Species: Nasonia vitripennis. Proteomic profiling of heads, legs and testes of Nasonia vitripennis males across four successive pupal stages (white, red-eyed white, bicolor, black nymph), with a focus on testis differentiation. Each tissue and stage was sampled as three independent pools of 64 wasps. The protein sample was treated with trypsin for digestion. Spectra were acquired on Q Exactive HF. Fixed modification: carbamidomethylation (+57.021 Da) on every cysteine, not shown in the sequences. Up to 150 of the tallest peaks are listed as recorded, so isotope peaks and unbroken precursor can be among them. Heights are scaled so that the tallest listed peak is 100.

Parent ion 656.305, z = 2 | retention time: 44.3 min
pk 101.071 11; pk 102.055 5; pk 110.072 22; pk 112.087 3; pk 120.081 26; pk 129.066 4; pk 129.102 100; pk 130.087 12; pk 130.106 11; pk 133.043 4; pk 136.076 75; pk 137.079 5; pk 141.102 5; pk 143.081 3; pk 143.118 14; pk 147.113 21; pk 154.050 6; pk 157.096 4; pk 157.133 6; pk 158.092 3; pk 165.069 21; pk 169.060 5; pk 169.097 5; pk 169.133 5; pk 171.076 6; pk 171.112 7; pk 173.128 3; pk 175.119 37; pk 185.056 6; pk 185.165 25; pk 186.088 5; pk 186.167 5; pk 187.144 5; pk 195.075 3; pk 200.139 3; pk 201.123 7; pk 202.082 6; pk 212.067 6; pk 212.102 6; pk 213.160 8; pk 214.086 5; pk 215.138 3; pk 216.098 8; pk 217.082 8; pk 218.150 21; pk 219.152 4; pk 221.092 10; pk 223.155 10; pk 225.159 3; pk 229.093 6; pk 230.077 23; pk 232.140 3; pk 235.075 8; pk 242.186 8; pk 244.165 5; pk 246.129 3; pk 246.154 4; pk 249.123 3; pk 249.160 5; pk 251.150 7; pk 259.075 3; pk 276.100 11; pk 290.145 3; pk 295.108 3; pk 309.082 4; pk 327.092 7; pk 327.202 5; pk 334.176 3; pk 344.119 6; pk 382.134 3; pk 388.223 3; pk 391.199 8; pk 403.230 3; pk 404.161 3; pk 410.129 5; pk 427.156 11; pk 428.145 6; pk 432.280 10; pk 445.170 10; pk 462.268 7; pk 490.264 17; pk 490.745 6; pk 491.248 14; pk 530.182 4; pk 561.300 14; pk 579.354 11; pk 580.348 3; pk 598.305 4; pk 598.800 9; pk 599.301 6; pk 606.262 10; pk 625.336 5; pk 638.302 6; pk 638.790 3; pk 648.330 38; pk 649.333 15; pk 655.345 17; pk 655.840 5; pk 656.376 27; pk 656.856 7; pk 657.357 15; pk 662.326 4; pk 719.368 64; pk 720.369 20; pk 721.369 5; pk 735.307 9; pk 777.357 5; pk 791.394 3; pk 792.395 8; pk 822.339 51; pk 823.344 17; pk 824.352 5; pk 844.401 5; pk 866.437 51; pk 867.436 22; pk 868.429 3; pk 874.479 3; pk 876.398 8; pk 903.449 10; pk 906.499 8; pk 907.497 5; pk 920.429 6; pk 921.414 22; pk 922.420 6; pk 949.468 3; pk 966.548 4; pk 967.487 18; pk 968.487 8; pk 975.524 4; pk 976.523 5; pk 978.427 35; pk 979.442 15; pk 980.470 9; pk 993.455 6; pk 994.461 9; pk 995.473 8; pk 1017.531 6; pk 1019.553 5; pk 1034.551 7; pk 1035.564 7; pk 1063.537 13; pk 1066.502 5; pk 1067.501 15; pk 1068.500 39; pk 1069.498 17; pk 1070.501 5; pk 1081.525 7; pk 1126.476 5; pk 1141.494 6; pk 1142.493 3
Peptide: GLYGVSEDCVGR [98%]
Theoretical neutral mass: 1310.5925 Da
Intensity explained: 22%
Cleavages seen: 8 of 11
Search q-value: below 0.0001
Source protein: Neurexin-4 (A0A7M7Q7P0)
Residues: 939-950
Organism: Nasonia vitripennis
Precursor neutral mass: 1310.595 Da
What each peak is:
m/z 175.119: y1
m/z 232.140: y2
m/z 606.262: y5
m/z 735.307: y6
m/z 822.339: y7
m/z 921.414: y8
m/z 978.427: y9
m/z 1141.494: y10
m/z 171.112: b2
m/z 334.176: b3
m/z 391.199: b4
m/z 490.264: b5
m/z 158.092: y1-NH3
m/z 143.118: a2
m/z 462.268: a5
m/z 102.055: Imm-E
m/z 112.087: Imm-R-NH3
m/z 133.043: Imm-C(cam)
m/z 136.076: Imm-Y
m/z 137.079: Imm-Y isotope
m/z 823.344: y7 isotope
m/z 824.352: y7 2nd isotope
m/z 922.420: y8 isotope
m/z 1142.493: y10 isotope
Probable co-eluting peptide: DNNTFASASLDR (2+, m/z 655.80): b2 230.077, y2 290.145, b3 344.119, y3 403.230, b4 445.170, y5 561.300, y6 648.330, y7 719.368, y8 866.437, y9 967.487, y10 1081.525